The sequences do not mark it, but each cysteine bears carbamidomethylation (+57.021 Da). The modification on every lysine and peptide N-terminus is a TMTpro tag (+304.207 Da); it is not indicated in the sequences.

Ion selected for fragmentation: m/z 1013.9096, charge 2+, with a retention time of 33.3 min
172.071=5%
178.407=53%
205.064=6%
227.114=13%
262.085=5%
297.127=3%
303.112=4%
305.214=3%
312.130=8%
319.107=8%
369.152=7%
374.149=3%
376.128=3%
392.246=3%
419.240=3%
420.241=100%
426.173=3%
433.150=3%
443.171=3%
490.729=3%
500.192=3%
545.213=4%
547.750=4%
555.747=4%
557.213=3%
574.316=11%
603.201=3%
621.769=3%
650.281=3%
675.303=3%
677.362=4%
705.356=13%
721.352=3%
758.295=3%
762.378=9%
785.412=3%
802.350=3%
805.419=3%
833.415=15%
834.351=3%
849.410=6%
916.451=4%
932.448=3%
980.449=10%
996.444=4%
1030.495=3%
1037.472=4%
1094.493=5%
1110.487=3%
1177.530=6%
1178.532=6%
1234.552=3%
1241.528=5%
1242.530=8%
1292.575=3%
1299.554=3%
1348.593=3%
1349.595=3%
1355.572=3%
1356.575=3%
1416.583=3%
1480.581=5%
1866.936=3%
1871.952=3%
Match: DPGMGAM[Dioxidation]GGMGGGM[Oxidation]GGGMF (probable)
Mods: dioxidation on M7 and oxidation on M14
Elemental formula: C74[13C]7H128N20[15N]2O28S5
Error: -0.1 ppm
Explained intensity: 46%
Bond coverage: 10 of 18
Protein match: 60 kDa heat shock protein, mitochondrial (HSPD1, P10809)
Position in protein: 555-573
Protein's organism: Homo sapiens
Neutral mass: 2025.805 Da
Order taken from the database: P2-G3, G13-G17, M18-F19
Matched peaks: 172.07 (internal GGG) | 262.09 (internal GGM[Oxidation]) | 297.13 (y2) | 303.11 (internal GGMG) | 305.21 (whole tag) | 319.11 (internal GGGM[Oxidation]) | 392.25 (a1) | 420.24 (b1) | 574.32 (b3) | 677.36 (a4) | 705.36 (b4) | 762.38 (b5) | 805.42 (a6) | 833.42 (b6) | 996.44 (b7) | 1110.49 (b9) | 1241.53 (b10) | 1355.57 (b12) | 1356.58 (b12 isotope)

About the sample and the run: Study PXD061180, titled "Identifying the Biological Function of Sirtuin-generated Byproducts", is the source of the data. The sample was prepared from Homo sapiens. Sample conditions: strain: HCT116; material: cell lysate; extract: soluble fraction after 48-58 °C heat gradient; multiplexed treatments: water control, O-acetyl-ADP-ribose, ADP-ribose, nicotinamide, NAD, AMP (1 mM each). Protease: trypsin. Instrument = Orbitrap Fusion Lumos; fragmentation = HCD.